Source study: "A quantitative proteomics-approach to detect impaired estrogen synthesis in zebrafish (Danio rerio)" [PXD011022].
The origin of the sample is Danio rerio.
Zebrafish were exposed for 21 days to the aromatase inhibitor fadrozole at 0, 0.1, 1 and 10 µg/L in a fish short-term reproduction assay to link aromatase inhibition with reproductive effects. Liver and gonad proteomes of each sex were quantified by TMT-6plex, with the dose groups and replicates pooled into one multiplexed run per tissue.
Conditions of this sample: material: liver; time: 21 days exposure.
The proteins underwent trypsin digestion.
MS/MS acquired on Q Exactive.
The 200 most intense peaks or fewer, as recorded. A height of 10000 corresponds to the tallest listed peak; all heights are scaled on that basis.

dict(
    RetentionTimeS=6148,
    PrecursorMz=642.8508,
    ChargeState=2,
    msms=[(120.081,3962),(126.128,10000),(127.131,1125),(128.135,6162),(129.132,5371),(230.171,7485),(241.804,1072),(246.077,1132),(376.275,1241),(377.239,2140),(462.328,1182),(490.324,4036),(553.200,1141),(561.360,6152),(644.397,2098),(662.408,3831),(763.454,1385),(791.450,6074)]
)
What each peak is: 377.239 (b1); 490.324 (b2); 561.360 (b3); 662.408 (b4); 791.450 (b5); 462.328 (a2); 763.454 (a5); 120.081 (imm(F)); 230.171 (whole tag); 126.128 (tag reporter); 127.131 (tag reporter); 128.135 (tag reporter); 129.132 (tag reporter)
ID: (tmt)-FIATEITNF
P(correct): 0.99
Alternatives: -
Formula: C58[13C]4H94N11[15N]O17 | Monoisotopic mass: 1283.6964 Da | Precursor error: -7.3 ppm | Explained intensity: 90% | Bond coverage: 5 of 8 | Source protein: Villin-1 (vil1, F1QVU3) | Taxon: Danio rerio | Cleavage: one end was not made by the enzyme | Order not fixed by the main ion series: I6-F9